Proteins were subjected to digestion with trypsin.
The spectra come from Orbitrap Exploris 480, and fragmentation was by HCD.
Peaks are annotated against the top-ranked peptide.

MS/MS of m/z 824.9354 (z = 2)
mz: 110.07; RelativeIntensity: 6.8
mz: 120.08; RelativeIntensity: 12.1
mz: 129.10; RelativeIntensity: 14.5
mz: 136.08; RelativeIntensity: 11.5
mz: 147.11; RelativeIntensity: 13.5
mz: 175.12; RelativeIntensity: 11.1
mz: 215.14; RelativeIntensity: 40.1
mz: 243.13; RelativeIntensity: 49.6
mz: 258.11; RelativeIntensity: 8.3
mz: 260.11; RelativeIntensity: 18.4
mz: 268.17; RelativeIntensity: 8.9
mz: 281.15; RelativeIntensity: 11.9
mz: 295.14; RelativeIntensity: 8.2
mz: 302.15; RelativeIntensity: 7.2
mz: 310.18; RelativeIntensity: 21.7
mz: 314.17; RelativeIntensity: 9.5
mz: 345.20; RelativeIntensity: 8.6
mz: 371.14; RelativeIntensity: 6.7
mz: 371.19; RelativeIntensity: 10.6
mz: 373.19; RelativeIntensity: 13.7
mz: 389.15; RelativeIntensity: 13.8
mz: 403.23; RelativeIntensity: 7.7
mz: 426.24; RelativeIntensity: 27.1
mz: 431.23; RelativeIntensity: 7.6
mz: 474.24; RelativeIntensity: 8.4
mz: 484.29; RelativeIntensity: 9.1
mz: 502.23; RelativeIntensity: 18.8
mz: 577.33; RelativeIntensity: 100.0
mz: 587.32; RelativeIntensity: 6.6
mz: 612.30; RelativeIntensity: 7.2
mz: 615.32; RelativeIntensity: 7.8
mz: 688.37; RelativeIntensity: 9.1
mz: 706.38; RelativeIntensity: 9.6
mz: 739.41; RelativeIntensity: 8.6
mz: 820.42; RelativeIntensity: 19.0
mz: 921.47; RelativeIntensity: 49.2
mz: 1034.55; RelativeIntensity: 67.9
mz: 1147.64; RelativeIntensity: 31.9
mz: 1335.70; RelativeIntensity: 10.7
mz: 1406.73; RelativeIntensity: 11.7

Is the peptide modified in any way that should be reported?
No modification to report.

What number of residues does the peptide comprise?
Residues: 15.

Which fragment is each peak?
147.11 is y1 +K, 310.18 is y2 +Y, 577.33 is y5 +PGI, 706.38 is y6 +E, 820.42 is y7 +N, 921.47 is y8 +T, 1034.55 is y9 +L, 1147.64 is y10 +I, 1335.70 is y12 +GM, 1406.73 is y13 +A, 243.13 is b2 +LE, 314.17 is b3 +A, 371.19 is b4 +G, 502.23 is b5 +M, 615.32 is b6 +I, 129.10 is y1-18, 688.37 is y6-18, 215.14 is a2, 474.24 is a5, 587.32 is a6, 258.11 is int EAG, 260.11 is int AGM, 268.17 is int PGI, 302.15 is int GMI, 373.19 is int AGMI, 389.15 is int EAGM, 431.23 is int PGIY, 136.08 is immonium Y

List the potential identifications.
LEAGMILTNEPGIYK [confident, 99%]

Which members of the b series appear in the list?
b2, b3, b4, b5 and b6.

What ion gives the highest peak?
The ion y5 accounts for m/z 577.33: the last 5 residues (PGIYK), charge 1+.

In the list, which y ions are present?
y1, y2, y5, y6, y7, y8, y9, y10, y12 and y13.

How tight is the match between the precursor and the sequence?
Error in ppm: +1.2 (calculated m/z 824.9344).